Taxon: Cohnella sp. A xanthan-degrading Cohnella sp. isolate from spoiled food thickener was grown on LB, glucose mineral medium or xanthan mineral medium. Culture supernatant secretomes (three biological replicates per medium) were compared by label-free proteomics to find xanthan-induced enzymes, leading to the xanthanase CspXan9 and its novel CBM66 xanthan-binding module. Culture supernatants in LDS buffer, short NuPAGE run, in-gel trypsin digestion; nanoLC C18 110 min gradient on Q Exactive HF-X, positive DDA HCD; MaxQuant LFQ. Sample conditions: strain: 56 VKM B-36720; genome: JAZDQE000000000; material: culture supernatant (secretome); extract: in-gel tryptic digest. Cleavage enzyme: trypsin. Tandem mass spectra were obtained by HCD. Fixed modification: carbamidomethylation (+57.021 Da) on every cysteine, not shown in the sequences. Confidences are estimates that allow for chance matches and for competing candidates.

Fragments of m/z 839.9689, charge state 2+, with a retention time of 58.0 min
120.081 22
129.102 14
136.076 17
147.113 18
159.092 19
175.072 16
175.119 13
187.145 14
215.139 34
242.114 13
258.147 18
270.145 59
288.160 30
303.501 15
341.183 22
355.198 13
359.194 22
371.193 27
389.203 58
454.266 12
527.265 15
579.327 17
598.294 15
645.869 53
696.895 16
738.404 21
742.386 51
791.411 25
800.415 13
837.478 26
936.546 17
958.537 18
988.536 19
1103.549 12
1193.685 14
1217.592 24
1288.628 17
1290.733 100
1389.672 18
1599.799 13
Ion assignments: 147.113: y1 +K, 738.404: y6, 837.478: y7 +V, 936.546: y8 +V, 1193.685: y11 +GSL, 1290.733: y12 +P, 645.869: y12^2, 175.072: b2 +SS, 288.160: b3 +L, 389.203: b4 +T, 129.102: y1-H2O, 270.145: b3-H2O, 371.193: b4-H2O, 187.145: internal LT-CO, 215.139: internal LT, 242.114: internal PGS, 258.147: internal GSL, 355.198: internal PGSL, 454.266: internal PGSLV, 136.076: Y immonium
Rank 1: SSLTPGSLVVTDYLVK (99%)
Formula: C76H127N17O25; Calculated mass: 1677.9189 Da; Precursor mass error: +2.6 ppm; Cleavages seen: 8 of 15; Source protein: Aconitate hydratase (acnA, A0ABT6TQS6); Observed mass: 1677.923 Da